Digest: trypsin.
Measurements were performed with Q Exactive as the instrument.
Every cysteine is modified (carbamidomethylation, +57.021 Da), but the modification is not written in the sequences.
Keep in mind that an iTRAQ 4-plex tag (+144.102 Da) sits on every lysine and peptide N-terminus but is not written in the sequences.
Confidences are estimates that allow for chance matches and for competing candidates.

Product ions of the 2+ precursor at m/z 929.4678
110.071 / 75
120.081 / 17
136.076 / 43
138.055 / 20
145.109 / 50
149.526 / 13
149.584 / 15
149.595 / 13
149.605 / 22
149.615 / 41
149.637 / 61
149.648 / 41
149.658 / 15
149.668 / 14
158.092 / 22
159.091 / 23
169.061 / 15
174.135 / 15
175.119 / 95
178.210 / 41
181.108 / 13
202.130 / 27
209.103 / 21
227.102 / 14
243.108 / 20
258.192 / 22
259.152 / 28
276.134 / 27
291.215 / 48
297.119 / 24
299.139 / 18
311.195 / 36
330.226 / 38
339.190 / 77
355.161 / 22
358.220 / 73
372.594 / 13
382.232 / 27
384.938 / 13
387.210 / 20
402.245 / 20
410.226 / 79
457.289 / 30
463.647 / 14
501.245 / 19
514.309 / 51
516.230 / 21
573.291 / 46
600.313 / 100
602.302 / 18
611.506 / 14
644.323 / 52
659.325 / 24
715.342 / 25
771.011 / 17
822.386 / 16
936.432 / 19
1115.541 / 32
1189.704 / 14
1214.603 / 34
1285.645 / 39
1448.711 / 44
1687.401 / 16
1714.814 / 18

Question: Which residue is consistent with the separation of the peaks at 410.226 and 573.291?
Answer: Delta = 163.065; match: tyrosine (Y) (residue mass 163.063).

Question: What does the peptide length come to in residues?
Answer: 15 residues in total.

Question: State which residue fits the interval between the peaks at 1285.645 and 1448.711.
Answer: The match is tyrosine (Y): gap 163.066, residue mass 163.063.

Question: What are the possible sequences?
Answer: GHAYAVTGLEDVYYR
Posterior probability: 99%

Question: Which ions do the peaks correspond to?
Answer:
600.313 → y4
175.119 → y1
410.226 → b3
339.190 → b2
110.071 → imm H
644.323 → b5
145.109 → intact tag
573.291 → b4
1448.711 → y12
136.076 → imm Y
1285.645 → y11
311.195 → a2
1214.603 → y10
1115.541 → y9
202.130 → b1
382.232 → a3
715.342 → y5
158.092 → y1-17
209.103 → int. HA
501.245 → y3
174.135 → a1
181.108 → int. HA-28

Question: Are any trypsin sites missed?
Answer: Missed sites: 0.